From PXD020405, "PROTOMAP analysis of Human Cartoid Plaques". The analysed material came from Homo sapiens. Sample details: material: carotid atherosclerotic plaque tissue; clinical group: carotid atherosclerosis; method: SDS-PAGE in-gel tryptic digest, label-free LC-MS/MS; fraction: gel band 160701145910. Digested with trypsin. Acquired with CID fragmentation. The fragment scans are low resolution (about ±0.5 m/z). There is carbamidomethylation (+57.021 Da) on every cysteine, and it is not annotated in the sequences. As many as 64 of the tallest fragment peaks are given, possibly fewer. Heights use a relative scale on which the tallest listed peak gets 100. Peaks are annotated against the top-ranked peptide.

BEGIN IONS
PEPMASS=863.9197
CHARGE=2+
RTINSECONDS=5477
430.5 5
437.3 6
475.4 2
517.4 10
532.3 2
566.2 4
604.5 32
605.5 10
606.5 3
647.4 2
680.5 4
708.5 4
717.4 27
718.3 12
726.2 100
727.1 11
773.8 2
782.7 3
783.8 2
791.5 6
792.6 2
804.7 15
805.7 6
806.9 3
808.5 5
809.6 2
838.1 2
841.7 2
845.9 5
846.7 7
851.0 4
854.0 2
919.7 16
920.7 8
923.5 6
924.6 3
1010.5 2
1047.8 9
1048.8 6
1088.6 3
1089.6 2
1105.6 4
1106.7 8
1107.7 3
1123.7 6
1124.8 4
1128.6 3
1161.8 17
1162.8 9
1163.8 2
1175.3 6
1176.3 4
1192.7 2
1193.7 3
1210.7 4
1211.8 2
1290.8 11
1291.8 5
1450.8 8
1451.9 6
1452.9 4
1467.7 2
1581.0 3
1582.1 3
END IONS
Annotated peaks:
mz,ion
430.5,y3
517.4,y4
604.5,y5
717.4,y6
804.7,y7
919.7,y8
1047.8,y9
1161.8,y10
1290.8,y11
726.2,y12²⁺
437.3,b3
566.2,b4
680.5,b5
808.5,b6
923.5,b7
1010.5,b8
1123.7,b9
1210.7,b10
1467.7,b12
1581.0,b13
791.5,b6-NH3
1105.6,b9-H2O
1106.7,b9-NH3
1192.7,b10-H2O
1193.7,b10-NH3
1450.8,y12 or b12-NH3
605.5,y5 iso1
718.3,y6 iso1
792.6,b6-NH3 iso1
805.7,y7 iso1
809.6,b6 iso1
920.7,y8 iso1
924.6,b7 iso1
1048.8,y9 iso1
1107.7,b9-NH3 iso1
1124.8,b9 iso1
1162.8,y10 iso1
1211.8,b10 iso1
1291.8,y11 iso1
1582.1,b13 iso1
Peptide call: YICENQDSISSK[Acetyl]LK
Probability correct: 90%
Molecular formula: C73H119N19O27S
Theoretical neutral mass: 1725.8244 Da
Mass error: +0.3 ppm
Backbone bonds with an ion: 12 of 13
Protein match: Albumin (ALB, P02768)
Location: 287-300
Species: Homo sapiens
Neutral mass: 1725.825 Da
Stretches of unproven order: Y1-I2